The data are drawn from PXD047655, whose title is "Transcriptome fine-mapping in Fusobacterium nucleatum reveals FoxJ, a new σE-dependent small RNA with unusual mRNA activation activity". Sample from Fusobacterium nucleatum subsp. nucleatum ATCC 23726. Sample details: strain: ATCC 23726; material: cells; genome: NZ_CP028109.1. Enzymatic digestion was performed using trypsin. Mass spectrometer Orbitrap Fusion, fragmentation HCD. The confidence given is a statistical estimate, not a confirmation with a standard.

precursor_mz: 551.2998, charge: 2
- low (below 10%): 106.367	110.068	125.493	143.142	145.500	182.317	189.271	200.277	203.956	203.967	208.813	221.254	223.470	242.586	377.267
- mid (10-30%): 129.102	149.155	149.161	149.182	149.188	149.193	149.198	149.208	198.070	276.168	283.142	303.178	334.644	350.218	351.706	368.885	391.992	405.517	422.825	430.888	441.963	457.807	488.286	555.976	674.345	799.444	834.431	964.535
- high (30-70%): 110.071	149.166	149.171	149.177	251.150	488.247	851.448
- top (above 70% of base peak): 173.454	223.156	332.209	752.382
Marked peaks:
752.382  y(6)
851.448  y(7) +V
964.535  y(8) +I
251.150  b(2) +HI
350.218  b(3) +V
834.431  y(7)-NH3
332.209  b(3)-H2O
223.156  a(2)
110.071  immonium H
Potential peptides:
  HIVPTH(cam)QGR [0.35]
Precursor neutral mass: 1100.585 Da